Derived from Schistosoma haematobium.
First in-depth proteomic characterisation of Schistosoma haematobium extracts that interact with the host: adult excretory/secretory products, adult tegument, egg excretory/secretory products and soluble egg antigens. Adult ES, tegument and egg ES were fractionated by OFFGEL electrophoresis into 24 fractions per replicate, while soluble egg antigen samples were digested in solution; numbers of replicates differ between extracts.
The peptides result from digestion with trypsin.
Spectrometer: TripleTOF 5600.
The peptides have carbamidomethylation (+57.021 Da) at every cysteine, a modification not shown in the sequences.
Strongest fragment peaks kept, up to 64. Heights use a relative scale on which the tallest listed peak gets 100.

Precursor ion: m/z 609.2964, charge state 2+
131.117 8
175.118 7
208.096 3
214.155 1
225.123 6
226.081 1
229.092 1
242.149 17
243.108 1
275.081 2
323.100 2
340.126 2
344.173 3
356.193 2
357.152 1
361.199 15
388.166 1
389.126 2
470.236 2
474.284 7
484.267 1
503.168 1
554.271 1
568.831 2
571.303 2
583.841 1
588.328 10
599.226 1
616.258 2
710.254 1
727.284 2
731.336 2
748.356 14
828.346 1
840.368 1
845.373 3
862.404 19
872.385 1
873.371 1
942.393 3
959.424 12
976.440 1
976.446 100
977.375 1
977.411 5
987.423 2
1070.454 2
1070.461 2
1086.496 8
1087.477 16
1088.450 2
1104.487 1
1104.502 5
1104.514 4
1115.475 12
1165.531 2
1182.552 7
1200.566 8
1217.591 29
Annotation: 1217.591 is precursor, 862.404 is y6, 242.149 is b2, 1087.477 is y8-NH3, 361.199 is y2, 748.356 is y5, 959.424 is y7-NH3, 588.328 is y4, 474.284 is y3, 175.118 is y1, 225.123 is b2-NH3, 1104.502 is y8, 344.173 is y2-NH3, 845.373 is y6-NH3, 389.126 is NNC internal, 356.193 is b3, 727.284 is b6-NH3, 571.303 is y4-NH3, 731.336 is y5-NH3, 470.236 is b4, 840.368 is b7-NH3, 503.168 is NNCN internal, 388.166 is CNL internal, 214.155 is a2, 357.152 is QNN internal, 976.440 is y7
Interpretation: LQNNCNLWR, firm, 99%
Chemical formula: C51H80N18O15S | Calculated monoisotopic mass: 1216.5771 Da | Precursor error: +0.9 ppm | Intensity explained: 49% | Bonds covered: 8 of 8 | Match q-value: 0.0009